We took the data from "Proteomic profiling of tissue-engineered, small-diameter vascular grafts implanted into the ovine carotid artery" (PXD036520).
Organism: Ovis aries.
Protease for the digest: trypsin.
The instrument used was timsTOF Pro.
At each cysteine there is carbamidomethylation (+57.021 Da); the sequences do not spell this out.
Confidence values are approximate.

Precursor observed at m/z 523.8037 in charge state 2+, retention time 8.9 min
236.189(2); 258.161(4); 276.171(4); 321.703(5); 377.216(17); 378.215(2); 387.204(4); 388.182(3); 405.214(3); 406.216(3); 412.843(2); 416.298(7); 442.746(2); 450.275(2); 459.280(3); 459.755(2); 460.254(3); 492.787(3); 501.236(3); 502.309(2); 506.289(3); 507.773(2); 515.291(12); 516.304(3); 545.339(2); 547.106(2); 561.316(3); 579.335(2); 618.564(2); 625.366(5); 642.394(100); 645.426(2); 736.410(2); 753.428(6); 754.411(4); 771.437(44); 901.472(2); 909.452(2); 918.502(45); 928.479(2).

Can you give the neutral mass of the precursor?
1045.593 Da, obtained as 2 × (m/z − 1.00728).

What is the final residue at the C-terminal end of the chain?
Arginine [R].

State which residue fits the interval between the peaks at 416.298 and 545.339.
The distance between the peaks is 129.041, which fits the residue mass of glutamate (E), 129.043.

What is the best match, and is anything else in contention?
1. KFEPEKLR (prob. 0.99)

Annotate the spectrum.
258.16: b2-H2O; 276.17: b2; 321.70: y5^2; 377.22: a3; 387.20: b3-H2O; 388.18: b3-NH3; 405.21: b3; 416.30: y3; 459.76: y7^2; 460.25: y7^2 M+1; 515.29: precursor-NH3^2; 545.34: y4; 625.37: y5-NH3; 642.39: y5; 753.43: y6-H2O; 754.41: y6-NH3; 771.44: y6; 901.47: y7-NH3; 918.50: y7

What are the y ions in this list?
y3, y4, y5, y6 and y7.